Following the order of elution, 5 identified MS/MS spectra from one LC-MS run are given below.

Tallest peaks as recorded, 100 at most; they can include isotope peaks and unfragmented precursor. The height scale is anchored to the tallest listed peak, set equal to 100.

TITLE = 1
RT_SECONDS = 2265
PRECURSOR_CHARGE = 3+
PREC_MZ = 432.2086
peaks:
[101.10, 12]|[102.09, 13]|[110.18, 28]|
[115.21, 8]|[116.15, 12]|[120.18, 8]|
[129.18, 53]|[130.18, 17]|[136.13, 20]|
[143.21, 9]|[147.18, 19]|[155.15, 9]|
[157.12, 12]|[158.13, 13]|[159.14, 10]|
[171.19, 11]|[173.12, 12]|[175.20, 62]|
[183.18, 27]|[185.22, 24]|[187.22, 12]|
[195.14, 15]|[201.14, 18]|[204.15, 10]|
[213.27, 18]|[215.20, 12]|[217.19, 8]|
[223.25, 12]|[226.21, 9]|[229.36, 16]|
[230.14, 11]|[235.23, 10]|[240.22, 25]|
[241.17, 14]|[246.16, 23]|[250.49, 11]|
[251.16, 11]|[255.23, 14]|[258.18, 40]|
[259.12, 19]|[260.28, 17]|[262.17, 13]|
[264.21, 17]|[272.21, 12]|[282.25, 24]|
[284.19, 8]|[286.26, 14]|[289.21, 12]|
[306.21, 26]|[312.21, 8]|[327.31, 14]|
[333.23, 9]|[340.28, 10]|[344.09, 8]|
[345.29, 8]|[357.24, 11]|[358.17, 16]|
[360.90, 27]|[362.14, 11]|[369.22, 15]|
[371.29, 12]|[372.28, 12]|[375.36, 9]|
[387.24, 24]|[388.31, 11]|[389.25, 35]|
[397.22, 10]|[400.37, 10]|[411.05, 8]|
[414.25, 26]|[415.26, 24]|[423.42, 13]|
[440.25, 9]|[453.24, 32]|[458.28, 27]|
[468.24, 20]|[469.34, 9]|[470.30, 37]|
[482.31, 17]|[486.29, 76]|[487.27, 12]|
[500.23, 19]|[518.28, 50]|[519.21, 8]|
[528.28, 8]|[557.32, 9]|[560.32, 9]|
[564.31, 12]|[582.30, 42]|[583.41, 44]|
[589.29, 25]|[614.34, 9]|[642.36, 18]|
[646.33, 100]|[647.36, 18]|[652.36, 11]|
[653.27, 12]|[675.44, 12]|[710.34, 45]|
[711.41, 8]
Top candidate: KEEVVGAEM[+15.9949]MR
Confidence: 85%
Alternative assignments: KEEVVGAEMM[+15.9949]R [10%]
Localization is not certain.
Calculated monoisotopic mass: 1293.6057 Da
Neutral mass: 1293.604 Da
Peak identities for the leading candidate:
mz,ion
486.29,b4
175.20,y1
710.34,y6
582.30,y4
258.18,b2
453.24,y3
306.21,y2
240.22,b2-H2O
387.24,b3
468.24,b4-H2O
642.36,b6
369.22,b3-H2O
327.31,y5(2+)
564.31,y4-H2O
289.21,y2-NH3
157.12,y1-H2O
487.27,b4 M+1
653.27,y5
357.24,b7(2+)
711.41,y6 M+1

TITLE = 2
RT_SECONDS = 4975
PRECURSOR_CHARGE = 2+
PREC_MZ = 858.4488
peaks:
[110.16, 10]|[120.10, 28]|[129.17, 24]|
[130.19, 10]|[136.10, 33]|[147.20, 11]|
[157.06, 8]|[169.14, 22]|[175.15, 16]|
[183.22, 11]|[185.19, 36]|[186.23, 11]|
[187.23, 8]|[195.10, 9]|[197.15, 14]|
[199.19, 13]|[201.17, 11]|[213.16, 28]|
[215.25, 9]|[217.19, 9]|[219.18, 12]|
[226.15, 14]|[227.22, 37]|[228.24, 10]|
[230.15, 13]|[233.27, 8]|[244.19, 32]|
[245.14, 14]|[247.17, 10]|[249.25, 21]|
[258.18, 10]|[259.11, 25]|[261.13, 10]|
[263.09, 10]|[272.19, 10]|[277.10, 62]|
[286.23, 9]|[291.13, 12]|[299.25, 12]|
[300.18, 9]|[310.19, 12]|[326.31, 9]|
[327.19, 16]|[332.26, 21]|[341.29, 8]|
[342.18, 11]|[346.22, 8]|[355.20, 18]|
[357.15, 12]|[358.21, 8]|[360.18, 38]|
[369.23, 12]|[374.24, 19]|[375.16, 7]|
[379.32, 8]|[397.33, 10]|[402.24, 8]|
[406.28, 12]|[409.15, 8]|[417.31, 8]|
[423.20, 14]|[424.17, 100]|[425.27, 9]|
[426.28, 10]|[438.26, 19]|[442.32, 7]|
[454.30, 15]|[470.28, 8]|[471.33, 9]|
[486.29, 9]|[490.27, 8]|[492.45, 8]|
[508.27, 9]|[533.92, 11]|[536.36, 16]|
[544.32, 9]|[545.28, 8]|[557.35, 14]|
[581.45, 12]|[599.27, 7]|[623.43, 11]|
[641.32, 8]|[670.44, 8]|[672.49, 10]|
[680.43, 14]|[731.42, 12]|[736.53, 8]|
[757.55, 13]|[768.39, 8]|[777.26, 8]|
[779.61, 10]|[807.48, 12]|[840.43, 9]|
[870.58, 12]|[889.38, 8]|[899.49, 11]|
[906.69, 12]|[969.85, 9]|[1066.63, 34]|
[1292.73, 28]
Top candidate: M[+15.9949]EFPEPVISLAIEPK
Confidence: 99%
Calculated monoisotopic mass: 1714.8852 Da
Neutral mass: 1714.883 Da
Peak identities:
mz,ion
424.17,b3
277.10,b2
1066.63,y10
244.19,y2
1292.73,y12
259.11,b2-H2O
355.20,y3-H2O
226.15,y2-H2O
557.35,y5
757.55,y7
870.58,y8
147.20,y1
533.92,y10(2+)
425.27,b3 M+1
486.29,y4
670.44,y6
379.32,y7(2+)

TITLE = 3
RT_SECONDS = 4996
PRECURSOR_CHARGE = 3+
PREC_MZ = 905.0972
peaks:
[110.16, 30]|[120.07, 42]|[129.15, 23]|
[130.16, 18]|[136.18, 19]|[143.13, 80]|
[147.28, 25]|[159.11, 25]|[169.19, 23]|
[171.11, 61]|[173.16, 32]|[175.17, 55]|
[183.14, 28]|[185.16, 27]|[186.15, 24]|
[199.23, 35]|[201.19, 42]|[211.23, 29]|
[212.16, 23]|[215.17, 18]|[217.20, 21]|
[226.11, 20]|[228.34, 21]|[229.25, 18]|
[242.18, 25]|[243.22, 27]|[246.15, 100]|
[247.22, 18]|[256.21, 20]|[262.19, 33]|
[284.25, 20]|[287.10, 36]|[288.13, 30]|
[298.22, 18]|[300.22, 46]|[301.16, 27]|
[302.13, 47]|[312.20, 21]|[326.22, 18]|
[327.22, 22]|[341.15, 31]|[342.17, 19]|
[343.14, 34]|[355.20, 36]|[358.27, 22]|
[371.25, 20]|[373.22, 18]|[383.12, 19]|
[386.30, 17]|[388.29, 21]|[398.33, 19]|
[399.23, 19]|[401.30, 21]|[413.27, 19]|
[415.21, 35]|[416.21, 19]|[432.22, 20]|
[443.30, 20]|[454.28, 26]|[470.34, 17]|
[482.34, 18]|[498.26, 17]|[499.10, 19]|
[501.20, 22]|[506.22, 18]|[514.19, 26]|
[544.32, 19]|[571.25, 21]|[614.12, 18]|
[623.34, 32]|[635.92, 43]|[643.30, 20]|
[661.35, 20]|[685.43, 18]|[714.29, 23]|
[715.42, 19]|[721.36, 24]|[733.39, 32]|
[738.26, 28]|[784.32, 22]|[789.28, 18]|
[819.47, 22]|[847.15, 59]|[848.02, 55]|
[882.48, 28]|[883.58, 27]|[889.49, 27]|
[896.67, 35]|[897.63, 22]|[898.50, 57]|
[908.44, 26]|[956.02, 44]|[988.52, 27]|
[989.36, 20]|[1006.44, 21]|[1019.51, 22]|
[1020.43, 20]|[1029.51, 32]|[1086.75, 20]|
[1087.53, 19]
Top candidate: GIEATANFDTGPLTHTVSYDYVDAR
Confidence: 99%
Calculated monoisotopic mass: 2712.2667 Da
Neutral mass: 2712.270 Da
Peak identities:
mz,ion
246.15,y2
143.13,a2
171.11,b2
175.17,y1
300.22,b3
120.07,immonium F
623.34,y5
110.16,immonium H
738.26,y6
988.52,y8 or b19(2+)
454.28,b5-H2O
721.36,y6-NH3
371.25,b4
136.18,immonium Y
1087.53,y9

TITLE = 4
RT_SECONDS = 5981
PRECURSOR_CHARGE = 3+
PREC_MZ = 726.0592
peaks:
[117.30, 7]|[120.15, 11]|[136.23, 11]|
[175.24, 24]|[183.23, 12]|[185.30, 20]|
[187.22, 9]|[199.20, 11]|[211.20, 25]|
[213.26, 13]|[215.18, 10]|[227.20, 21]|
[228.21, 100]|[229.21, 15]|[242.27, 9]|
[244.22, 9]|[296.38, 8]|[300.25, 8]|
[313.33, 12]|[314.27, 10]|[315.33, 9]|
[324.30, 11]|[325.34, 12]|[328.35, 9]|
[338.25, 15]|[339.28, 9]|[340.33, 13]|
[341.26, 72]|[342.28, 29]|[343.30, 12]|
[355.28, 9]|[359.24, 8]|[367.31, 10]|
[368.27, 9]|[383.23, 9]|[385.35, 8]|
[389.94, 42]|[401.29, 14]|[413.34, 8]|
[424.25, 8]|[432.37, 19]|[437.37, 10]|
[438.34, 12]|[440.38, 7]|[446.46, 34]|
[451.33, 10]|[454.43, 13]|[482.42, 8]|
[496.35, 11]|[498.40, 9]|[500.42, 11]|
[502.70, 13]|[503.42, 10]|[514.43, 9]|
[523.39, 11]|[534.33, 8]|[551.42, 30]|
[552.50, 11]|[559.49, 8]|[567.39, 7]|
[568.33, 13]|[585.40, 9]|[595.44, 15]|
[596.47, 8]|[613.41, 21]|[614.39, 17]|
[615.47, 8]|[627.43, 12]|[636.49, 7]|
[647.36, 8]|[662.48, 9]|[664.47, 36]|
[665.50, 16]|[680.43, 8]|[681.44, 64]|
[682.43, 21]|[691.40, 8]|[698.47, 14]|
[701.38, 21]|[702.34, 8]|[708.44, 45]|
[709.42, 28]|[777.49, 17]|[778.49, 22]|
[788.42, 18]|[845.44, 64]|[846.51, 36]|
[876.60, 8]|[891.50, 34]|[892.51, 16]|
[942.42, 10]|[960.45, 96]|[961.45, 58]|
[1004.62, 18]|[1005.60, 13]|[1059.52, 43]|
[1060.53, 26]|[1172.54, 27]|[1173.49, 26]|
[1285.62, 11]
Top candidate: VQIPENPLILVDGSSYLYR
Confidence: 99%
Calculated monoisotopic mass: 2175.1576 Da
Neutral mass: 2175.156 Da
Peak identities:
mz,ion
228.21,b2
960.45,y8
341.26,b3
845.44,y7
681.44,b6
961.45,y8 M+1
1059.52,y9
389.94,b7(2+)
846.51,y7 M+1
891.50,b8
446.46,b8(2+)
1172.54,y10
1060.53,y9 M+1
175.24,y1
778.49,b7
682.43,b6 M+1
701.38,y5
1004.62,b9
788.42,y6
614.39,y4
892.51,b8 M+1
338.25,y2
1005.60,b9 M+1
313.33,a3
438.34,b4
1285.62,y11
136.23,immonium Y
451.33,y3
942.42,y8-H2O
559.49,b10(2+)
702.34,y5 M+1
615.47,y4 M+1
567.39,b5

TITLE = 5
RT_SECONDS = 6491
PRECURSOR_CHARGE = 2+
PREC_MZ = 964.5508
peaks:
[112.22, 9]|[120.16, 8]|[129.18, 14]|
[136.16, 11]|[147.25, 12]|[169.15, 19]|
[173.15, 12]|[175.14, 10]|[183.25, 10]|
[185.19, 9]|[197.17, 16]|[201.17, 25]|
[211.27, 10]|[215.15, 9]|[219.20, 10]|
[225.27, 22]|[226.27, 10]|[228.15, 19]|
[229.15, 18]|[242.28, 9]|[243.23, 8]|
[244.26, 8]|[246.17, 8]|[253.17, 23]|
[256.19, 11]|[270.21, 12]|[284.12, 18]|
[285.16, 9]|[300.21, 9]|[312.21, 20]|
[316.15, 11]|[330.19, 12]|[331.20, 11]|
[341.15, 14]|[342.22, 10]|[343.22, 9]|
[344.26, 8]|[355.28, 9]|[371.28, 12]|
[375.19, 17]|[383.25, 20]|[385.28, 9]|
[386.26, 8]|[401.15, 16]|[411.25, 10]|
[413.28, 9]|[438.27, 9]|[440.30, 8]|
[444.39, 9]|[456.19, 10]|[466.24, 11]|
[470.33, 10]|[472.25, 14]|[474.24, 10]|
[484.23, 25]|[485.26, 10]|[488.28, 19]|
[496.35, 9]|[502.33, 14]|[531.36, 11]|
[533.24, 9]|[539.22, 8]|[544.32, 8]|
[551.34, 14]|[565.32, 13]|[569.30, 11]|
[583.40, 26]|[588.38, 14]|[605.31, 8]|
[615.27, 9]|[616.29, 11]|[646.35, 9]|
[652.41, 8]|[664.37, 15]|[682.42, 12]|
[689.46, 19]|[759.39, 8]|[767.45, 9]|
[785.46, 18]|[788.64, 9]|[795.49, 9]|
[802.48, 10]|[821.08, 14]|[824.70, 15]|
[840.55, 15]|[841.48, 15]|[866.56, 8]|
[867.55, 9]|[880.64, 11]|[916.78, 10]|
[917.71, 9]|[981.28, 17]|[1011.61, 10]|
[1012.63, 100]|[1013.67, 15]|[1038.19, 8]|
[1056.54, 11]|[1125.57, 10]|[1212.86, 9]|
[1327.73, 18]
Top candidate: DITATVDSIPLITGSILAK
Confidence: 99%
Calculated monoisotopic mass: 1927.0878 Da
Neutral mass: 1927.087 Da
Peak identities:
mz,ion
1012.63,y10
583.40,b6-H2O
484.23,b5-H2O
201.17,a2 or y2-NH3
312.21,b3-H2O
383.25,b4-H2O
689.46,y7
1327.73,y13
785.46,b8-H2O or y8-NH3
401.15,b4
129.18,y1-H2O
502.33,b5
588.38,y6
330.19,b3
147.25,y1
531.36,y5
211.27,b2-H2O
1125.57,y11
802.48,y8
485.26,b5-H2O M+1
474.24,a5
444.39,y4
1212.86,y12

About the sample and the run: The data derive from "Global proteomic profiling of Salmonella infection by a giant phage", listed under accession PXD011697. The sample: organism: Salmonella enterica serovar Typhimurium; material: cells; medium: M9CA medium with glucose. Proteins were proteolysed with trypsin. Analysis was carried out on Orbitrap Fusion Lumos. Fragments were measured at unit resolution, so match them within 0.5 m/z.